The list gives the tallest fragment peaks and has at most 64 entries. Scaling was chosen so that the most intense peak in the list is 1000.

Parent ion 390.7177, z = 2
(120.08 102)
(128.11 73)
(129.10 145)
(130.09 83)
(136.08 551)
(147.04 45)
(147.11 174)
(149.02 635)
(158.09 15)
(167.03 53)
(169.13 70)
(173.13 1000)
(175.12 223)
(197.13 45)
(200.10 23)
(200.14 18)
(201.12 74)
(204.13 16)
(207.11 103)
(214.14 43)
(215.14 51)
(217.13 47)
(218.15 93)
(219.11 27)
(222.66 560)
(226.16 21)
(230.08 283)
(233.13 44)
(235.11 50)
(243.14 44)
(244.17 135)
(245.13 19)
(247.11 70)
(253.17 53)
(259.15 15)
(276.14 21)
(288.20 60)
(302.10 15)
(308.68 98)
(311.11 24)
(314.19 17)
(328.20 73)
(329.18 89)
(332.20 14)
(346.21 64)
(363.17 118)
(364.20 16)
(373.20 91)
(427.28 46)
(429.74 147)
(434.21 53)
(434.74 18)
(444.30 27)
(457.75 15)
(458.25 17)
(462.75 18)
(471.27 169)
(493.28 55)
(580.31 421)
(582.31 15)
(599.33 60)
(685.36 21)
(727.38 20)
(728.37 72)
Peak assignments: y(1) (147.11); y(2) (218.15); y(3) (346.21); y(4) (493.28); y(5) (580.31); b(2) (201.12); y(1)-H2O (129.10); y(1)-NH3 (130.09); y(2)-H2O (200.14); y(3)-H2O (328.20); y(3)-NH3 (329.18); a(2) (173.13); internal-SFQ (363.17); internal-SFQA (434.21); imm. F (120.08)
Peptide: SISFQAK
Estimated confidence: 95%
Other candidates: none
Mods: none | Molecular formula: C35H57N9O11 | Theoretical neutral mass: 779.4178 Da | Mass error: +4.0 ppm | Bond coverage: 5 of 6 | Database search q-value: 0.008 | Measured neutral mass: 779.421 Da

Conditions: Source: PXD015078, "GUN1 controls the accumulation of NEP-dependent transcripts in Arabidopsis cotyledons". The origin of the sample is Arabidopsis thaliana. Conditions of this sample: strain: Col-0; genotype: wild type; material: seedlings (cotyledons); treatment: none (no lincomycin); time: 6 days after sowing; extract: soluble protein fraction. Enzyme used for proteolysis: trypsin. Instrument used: Q Exactive.